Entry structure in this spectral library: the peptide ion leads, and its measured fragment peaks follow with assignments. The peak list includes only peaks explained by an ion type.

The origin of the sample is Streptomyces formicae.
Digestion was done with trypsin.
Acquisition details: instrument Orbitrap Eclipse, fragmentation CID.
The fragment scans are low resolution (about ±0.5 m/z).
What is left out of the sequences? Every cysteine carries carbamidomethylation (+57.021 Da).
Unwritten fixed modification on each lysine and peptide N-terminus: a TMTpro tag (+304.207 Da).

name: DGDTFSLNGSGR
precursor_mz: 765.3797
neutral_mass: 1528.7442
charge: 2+
productMz: [420.23,592.26,593.28,690.47,693.39,756.36,837.36,840.38,909.41,927.37,938.47,939.44,1022.44,1040.43,1110.50,1111.45,1154.51,1298.59,1355.59,1356.52]
int: [40,79,7,8,8,61,8,13,6,11,100,19,7,9,93,14,14,5,20,7]
annotation: ["b1","b3","b3 iso1","y7","b4","precursor-H2O(2+)","y8","b5","b6-H2O","b6","y9","y9 iso1","b7-H2O","b7","y11","y11 iso1","b8","b10","b11","b11 iso1"]
Confidence: very strong

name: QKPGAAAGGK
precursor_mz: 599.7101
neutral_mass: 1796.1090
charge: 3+
productMz: [451.35,466.68,508.37,545.97,547.29,565.35,566.27,581.38,593.98,616.89,636.34,645.40,682.88,707.42,818.44,835.38,865.61,932.54,933.53]
int: [34,15,17,92,31,77,21,100,26,56,50,21,51,40,44,12,13,84,29]
annotation: ["y1","y8(2+)","y2","b5(2+)","y3-H2O","y3","y3 iso1","b6(2+)","precursor-H2O(3+)","b7(2+)","y4","b8(2+)","y9(2+)","y5","y7-NH3","y7","b2","y8","y8 iso1"]
Confidence: very strong

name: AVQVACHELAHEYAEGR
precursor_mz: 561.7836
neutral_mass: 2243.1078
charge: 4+
productMz: [232.04,361.17,376.24,432.16,475.33,507.59,523.30,550.93,595.33,600.30,603.39,604.33,656.27,671.82,692.31,702.47,724.38,736.36,760.87,771.80,821.51]
int: [27,14,26,31,46,54,17,79,75,14,81,15,30,84,69,18,45,78,15,100,77]
annotation: ["y2","y3","b1","y4","b2","b11(3+)","y9(2+)","b12(3+)","y5","b8(2+)","b3","b3 iso1","y11(2+)","b15(3+)","b10(2+)","b4","y6","y12(2+)","b11(2+)","y13(2+)","y14(2+)"]
Confidence: very strong